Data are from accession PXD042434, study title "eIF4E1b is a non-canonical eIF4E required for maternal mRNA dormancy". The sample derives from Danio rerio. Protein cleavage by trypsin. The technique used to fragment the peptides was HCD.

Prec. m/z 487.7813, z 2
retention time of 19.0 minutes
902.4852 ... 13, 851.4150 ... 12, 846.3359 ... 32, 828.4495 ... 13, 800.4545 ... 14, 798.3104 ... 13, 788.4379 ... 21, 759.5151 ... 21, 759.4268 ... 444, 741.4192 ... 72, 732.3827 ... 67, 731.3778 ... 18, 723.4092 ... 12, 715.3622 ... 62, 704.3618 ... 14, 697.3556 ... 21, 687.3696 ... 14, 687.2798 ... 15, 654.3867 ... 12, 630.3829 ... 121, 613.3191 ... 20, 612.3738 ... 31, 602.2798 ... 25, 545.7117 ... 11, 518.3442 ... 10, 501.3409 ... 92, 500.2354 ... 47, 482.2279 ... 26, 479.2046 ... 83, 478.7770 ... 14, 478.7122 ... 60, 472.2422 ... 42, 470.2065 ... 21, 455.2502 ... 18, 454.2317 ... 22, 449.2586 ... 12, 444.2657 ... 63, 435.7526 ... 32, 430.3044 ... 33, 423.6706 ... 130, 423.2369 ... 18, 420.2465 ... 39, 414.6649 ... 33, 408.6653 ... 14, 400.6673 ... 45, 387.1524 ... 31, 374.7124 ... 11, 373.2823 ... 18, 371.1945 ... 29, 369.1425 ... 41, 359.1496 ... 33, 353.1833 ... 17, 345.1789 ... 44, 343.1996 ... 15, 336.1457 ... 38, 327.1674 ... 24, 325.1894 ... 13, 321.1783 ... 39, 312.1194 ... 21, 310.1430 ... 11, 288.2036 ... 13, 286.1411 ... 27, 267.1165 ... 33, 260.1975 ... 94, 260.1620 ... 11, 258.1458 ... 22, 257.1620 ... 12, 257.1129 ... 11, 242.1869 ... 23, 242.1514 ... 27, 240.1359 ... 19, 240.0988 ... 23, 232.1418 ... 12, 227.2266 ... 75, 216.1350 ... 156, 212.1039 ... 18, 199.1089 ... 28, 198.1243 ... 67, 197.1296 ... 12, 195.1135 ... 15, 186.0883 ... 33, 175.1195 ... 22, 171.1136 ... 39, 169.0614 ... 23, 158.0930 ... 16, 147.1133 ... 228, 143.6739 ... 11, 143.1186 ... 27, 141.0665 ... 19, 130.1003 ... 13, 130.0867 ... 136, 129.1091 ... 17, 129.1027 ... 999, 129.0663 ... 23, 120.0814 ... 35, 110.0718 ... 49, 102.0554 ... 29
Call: SKEEAGLLK
Reliability: 99%
Modified residues: none
Chemical formula: C42H75N11O15
Calculated monoisotopic mass: 973.5444 Da
Error: +3.7 ppm
Matched intensity: 63%
Protein match: Basal cell adhesion molecule isoform 1 precursor (bcam, A0AB13A3N4)
Position in protein: 598-606
Observed mass: 973.548 Da
Peak assignments: y1+ +K at 147.1133 | y2+ +L at 260.1975 | y3+ +L at 373.2823 | y4+ +G at 430.3044 | y5+ +A at 501.3409 | y6+ +E at 630.3829 | y7+ +E at 759.4268 | y8++ +K at 444.2657 | b2+ +SK at 216.1350 | b3+ +E at 345.1789 | b6+ +EAG at 602.2798 | b7+ +L at 715.3622 | b8+ +L at 828.4495 | y1-H2O+ at 129.1027 | y1-NH3+ at 130.0867 | y2-H2O+ at 242.1869 | y6-H2O+ at 612.3738 | y7-H2O+ at 741.4192 | y8-NH3++ at 435.7526 | b2-H2O+ at 198.1243 | b2-NH3+ at 199.1089 | b3-H2O+ at 327.1674 | b7-H2O+ at 697.3556 | a7+ at 687.3696 | a8+ at 800.4545 | precursor-H2O++ at 478.7770 | internal AGL at 242.1514 | internal EAGL at 371.1945 | internal EEAG at 387.1524 | Imm-E at 102.0554